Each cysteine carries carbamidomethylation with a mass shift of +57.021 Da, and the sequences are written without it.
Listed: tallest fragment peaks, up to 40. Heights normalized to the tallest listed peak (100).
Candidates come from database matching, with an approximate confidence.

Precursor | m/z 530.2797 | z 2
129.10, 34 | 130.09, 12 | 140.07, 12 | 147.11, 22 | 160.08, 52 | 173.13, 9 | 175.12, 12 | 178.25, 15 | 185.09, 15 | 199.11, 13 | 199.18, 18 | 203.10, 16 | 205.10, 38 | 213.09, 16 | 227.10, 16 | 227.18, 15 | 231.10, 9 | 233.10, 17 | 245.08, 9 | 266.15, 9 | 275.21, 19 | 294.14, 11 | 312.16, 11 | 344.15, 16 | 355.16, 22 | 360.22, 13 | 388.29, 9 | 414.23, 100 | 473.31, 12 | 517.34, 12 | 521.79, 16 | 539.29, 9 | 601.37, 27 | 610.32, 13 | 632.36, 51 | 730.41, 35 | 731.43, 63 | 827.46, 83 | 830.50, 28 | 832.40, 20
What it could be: {"MTPEQLAAAK": 0.99}
PTMs: none; Calculated monoisotopic mass: 1058.5430 Da; Error: +1.7 ppm; Backbone bonds with an ion: 6 of 9; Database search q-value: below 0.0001; Order not fixed by the main ion series: M1-T2
Peak identities: {"y1-H2O": 129.10, "y1-NH3": 130.09, "y1": 147.11, "a2": 205.10, "b2": 233.10, "internal-PEQ": 355.16, "y4": 360.22, "y8++": 414.23, "y5": 473.31, "internal-PEQLA": 539.29, "y6": 601.37, "internal-PEQLAA": 610.32, "y7": 730.41, "y8": 827.46}

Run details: This sample is of Moorella thermoacetica ATCC 39073 origin. Recorded for this sample: strain: ATCC 39073. The proteins had been digested by trypsin. Mass spectrometer: Orbitrap Fusion Lumos. Fragmentation method: HCD.